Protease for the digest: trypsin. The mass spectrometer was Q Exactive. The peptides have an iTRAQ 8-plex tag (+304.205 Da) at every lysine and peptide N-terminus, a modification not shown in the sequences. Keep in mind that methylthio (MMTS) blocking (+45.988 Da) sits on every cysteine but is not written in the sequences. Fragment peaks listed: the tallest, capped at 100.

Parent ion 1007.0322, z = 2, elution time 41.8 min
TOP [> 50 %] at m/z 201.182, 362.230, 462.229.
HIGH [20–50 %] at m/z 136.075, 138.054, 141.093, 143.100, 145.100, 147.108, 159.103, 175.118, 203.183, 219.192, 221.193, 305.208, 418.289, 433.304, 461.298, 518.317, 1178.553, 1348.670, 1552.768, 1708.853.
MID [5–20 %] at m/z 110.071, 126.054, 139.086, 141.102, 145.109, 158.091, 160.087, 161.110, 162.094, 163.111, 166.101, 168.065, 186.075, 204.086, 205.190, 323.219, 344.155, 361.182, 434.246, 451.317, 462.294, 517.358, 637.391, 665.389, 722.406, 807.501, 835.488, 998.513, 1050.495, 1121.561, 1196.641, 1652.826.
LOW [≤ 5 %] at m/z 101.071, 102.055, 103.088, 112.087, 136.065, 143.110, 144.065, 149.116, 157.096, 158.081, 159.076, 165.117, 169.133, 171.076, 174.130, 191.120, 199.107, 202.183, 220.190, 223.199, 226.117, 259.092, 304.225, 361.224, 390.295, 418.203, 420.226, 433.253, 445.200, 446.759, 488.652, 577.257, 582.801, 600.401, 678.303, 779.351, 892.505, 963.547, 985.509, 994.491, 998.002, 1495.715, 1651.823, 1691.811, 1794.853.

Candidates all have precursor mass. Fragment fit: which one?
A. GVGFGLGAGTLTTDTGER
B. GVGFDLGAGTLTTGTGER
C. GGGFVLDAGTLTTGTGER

GVGFGLGAGTLTTDTGER, choice A.

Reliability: confident, 99%
What each peak is: y1 (175.118) | y3 (361.182) | y4 (462.229) | y5 (577.257) | y6 (678.303) | y7 (779.351) | y10 (1050.495) | y11 (1121.561) | y12 (1178.553) | y14 (1348.670) | y15 (1495.715) | y16 (1552.768) | y17 (1651.823) | b1 (362.230) | b2 (461.298) | b3 (518.317) | b4 (665.389) | b5 (722.406) | b6 (835.488) | b7 (892.505) | b8 (963.547) | y1-NH3 (158.091) | y3-NH3 (344.155) | y4-NH3 (445.200) | a2 (433.304) | a4 (637.391) | a6 (807.501) | prec-H2O++ (998.002) | prec-NH3++ (998.513) | Imm-E (102.055) | Imm-R-NH3 (112.087) | y17 iso1 (1652.826)